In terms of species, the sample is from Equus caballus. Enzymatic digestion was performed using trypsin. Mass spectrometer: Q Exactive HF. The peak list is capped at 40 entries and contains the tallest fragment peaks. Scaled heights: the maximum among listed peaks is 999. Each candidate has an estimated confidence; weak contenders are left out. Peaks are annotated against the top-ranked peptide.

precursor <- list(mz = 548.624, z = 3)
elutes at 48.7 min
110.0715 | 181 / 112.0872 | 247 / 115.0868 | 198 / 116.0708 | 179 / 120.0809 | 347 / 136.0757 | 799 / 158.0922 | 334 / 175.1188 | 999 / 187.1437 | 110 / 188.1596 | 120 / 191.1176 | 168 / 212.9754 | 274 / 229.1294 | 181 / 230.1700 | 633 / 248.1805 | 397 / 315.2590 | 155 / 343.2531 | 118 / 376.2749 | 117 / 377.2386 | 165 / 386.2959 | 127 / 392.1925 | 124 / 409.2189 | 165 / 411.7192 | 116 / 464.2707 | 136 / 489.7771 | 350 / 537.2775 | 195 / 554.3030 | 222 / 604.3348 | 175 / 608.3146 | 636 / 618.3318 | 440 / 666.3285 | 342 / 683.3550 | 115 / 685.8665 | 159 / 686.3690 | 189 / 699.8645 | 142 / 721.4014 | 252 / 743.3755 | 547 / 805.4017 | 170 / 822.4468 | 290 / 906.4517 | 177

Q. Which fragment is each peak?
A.
  175.12 y1 +R
  409.22 y3 +YA
  537.28 y4 +Q
  608.31 y5 +A
  721.40 y6 +I
  489.78 y8++ +RT
  377.24 b1 +[TMT6plex]-F
  464.27 b2 +S
  666.33 b4 +SD
  411.72 b5++ +R
  554.30 b8++ +TIA
  618.33 b9++ +Q
  699.86 b10++ +Y
  158.09 y1-NH3
  229.13 y2-NH3
  392.19 y3-NH3
  805.40 b5-NH3
  906.45 b6-NH3
  112.09 R-NH3 immonium
  120.08 F immonium
  136.08 Y immonium
  230.17 intact tag

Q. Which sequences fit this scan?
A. [TMT6plex]-FSSDRTIAQYAR, 99%

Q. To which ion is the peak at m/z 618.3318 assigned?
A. Peak at m/z 618.3318, assigned b9++: the first 9 residues (FSSDRTIAQ), charge 2+.

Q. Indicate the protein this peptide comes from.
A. Glycogen phosphorylase, muscle form (PYGM, P00489, Oryctolagus cuniculus), residues 812 to 823 (shared; other genes: 1).

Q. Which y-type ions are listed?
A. y1, y3, y4, y5, y6 and y8.

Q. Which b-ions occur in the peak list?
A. b1, b2, b4, b5, b8, b9 and b10.